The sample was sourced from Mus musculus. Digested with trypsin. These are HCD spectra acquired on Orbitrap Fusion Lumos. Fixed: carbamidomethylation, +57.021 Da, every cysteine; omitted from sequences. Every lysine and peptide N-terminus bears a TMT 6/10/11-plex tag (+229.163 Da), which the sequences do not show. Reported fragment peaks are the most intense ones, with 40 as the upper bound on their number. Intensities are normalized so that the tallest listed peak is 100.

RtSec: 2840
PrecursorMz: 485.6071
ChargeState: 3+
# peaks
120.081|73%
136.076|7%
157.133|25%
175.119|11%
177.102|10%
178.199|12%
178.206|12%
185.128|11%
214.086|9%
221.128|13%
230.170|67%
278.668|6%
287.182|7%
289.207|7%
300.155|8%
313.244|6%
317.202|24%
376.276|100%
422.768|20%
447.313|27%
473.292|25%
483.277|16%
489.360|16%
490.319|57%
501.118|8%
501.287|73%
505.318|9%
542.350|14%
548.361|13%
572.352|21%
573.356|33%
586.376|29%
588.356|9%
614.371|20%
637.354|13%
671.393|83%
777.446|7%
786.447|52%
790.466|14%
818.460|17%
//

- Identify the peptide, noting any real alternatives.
  1. SPSIGFM[Oxidation]NK [0.99]

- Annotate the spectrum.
  imm(F) 120.081 | cleaved tag 230.170 | a1 289.207 | b1 317.202 | y1 376.276 | a3 473.292 | b3-H2O 483.277 | y2 490.319 | b3 501.287 | y3-CH4SO 573.356 | a4 586.376 | b4 614.371 | y3 637.354 | b5 671.393 | y5-CH4SO 777.446 | a6 790.466 | b6 818.460